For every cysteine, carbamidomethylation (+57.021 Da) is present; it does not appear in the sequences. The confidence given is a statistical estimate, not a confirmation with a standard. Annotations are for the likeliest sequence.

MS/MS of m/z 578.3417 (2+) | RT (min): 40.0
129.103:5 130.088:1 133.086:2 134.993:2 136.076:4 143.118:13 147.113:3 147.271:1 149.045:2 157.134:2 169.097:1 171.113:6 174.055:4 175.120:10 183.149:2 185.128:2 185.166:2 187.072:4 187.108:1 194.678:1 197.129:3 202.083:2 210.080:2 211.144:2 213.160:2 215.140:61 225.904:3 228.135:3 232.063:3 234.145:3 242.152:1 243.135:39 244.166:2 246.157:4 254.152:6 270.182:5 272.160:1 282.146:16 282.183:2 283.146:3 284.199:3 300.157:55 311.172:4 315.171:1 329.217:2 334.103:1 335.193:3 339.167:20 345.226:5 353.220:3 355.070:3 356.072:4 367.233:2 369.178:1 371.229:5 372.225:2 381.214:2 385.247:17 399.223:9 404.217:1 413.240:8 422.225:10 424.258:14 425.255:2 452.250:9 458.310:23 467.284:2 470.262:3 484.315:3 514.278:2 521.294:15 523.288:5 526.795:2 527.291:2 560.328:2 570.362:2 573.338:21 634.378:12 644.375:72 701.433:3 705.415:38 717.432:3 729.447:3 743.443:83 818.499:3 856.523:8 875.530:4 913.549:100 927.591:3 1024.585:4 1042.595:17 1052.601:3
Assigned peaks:
| m/z | ion |
|---|---|
| 143.118 | internal GL-CO |
| 171.113 | internal GL |
| 175.120 | y1 |
| 185.166 | internal LV-CO |
| 187.072 | internal EG |
| 213.160 | internal LV |
| 215.140 | a2 |
| 243.135 | b2 |
| 246.157 | y2 |
| 270.182 | internal GLV |
| 272.160 | a3 |
| 282.146 | b3-H2O |
| 284.199 | internal LVA |
| 300.157 | b3 |
| 345.226 | y3 |
| 372.225 | y7++ |
| 385.247 | a4 |
| 399.223 | internal EGLV |
| 413.240 | b4 |
| 458.310 | y4 |
| 573.338 | y5 |
| 644.375 | y6 |
| 743.443 | y7 |
| 856.523 | y8 |
| 913.549 | y9 |
| 1024.585 | y10-H2O |
| 1042.595 | y10 |
Best candidate: LEGLVADLVAR
Confidence in the match: 0.99
PTMs: none
Molecular formula: C51H90N14O16
Precursor mass error: +2.5 ppm
Intensity explained: 69%
Bonds covered: 10 of 10
Observed mass: 1154.669 Da

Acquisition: Peptides were generated by digestion with trypsin. Fragment spectra were generated by HCD and measured on Q Exactive HF.